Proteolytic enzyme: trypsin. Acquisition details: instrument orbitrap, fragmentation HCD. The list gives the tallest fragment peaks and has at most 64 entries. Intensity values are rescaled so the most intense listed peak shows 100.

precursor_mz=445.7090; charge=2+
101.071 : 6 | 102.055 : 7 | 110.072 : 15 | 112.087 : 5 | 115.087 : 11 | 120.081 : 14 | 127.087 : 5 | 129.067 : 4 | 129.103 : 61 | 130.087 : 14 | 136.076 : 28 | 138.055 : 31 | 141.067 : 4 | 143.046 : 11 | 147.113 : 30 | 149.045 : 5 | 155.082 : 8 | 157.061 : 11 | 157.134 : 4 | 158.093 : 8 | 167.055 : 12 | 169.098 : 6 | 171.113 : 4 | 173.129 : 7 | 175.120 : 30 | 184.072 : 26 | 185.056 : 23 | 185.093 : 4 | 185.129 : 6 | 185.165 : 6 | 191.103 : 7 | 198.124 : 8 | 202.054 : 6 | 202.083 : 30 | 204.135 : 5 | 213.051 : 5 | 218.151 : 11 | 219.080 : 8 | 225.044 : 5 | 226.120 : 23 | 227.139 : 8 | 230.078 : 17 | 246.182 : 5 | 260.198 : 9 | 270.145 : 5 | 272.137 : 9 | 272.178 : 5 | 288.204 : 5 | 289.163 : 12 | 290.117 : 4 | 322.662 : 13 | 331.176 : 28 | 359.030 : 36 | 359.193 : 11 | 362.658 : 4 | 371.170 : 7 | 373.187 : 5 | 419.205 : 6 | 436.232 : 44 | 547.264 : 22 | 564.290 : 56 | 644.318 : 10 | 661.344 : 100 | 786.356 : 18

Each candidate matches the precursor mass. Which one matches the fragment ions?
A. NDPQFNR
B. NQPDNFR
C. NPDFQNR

Choice A (NDPQFNR). Count of matched b and y ions: 7 for A, 2 for B and 3 for C.

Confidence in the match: 99%
Matched peaks: 101.07 = immonium Q, 112.09 = immonium R-NH3, 120.08 = immonium F, 158.09 = y1-NH3, 175.12 = y1, 198.12 = internal PQ-CO, 202.08 = a2, 213.05 = b2-NH3, 226.12 = internal PQ, 230.08 = b2, 272.14 = y2-NH3, 289.16 = y2, 322.66 = y5-NH3++, 331.18 = y5++, 373.19 = internal PQF, 419.21 = y3-NH3, 436.23 = y3, 547.26 = y4-NH3, 564.29 = y4, 644.32 = y5-NH3, 661.34 = y5